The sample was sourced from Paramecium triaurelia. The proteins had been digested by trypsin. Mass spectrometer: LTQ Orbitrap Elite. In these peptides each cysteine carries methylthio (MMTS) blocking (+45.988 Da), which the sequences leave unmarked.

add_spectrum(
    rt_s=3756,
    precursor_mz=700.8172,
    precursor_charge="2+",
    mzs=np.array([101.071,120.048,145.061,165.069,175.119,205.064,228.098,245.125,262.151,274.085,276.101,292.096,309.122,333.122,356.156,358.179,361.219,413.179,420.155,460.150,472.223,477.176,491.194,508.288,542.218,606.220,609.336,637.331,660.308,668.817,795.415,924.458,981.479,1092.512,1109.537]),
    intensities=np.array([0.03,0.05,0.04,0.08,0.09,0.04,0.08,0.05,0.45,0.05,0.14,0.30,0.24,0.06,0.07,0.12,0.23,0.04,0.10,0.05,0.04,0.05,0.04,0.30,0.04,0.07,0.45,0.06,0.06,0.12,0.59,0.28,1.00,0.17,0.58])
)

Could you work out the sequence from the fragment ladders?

Since the precursor at m/z 700.8172 has charge 2+, its neutral mass is 1399.620 Da.

y ladder as read from the C-terminus, with water plus a proton (19.018) as the base:
y1 175.119: +156.101 = R
y2 262.151: +87.032 = S
y3 361.219: +99.068 = V
y4 508.288: +147.069 = F
y5 609.336: +101.048 = T
y6 795.415: +186.079 = W
y7 924.458: +129.043 = E
y8 981.479: +57.021 = G
y9 1109.537: +128.058 = Q
Delta mass, final y ion to intact peptide (MH+): 291.09 = unidentified residues

Start at 1.007 (a proton) and follow the b series from the N-terminus:
b2 145.061: +144.054 = a gap, perhaps G + S
b3 292.096: +147.035 = M(+15.99)
b4 420.155: +128.059 = Q
b5 477.176: +57.021 = G
b6 606.220: +129.044 = E

So far the sequence reads [144.054]M(ox)QGEWTFVSR, with masses in place of the unread parts.

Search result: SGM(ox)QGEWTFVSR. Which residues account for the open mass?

144.054 Da is SG, whose residues add up to 144.053.
The peptide's calculated mass is 1399.619 Da.

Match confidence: very high
Peak identities: 981.479 (y8), 795.415 (y6), 1109.537 (y9), 609.336 (y5), 262.151 (y2), 292.096 (b3), 508.288 (y4), 924.458 (y7), 361.219 (y3), 1092.512 (y9-NH3), 276.101 (internal M(ox)Q), 668.817 (precursor-CH4SO++), 420.155 (b4), 175.119 (y1), 228.098 (b3-CH4SO), 606.220 (b6), 356.156 (b4-CH4SO), 333.122 (internal GM(ox)Q), 477.176 (b5), 274.085 (b3-H2O), 245.125 (y2-NH3), 460.150 (b5-NH3), 145.061 (b2), 542.218 (b6-CH4SO), 205.064 (internal GM(ox)), 413.179 (b5-CH4SO), 101.071 (imm Q)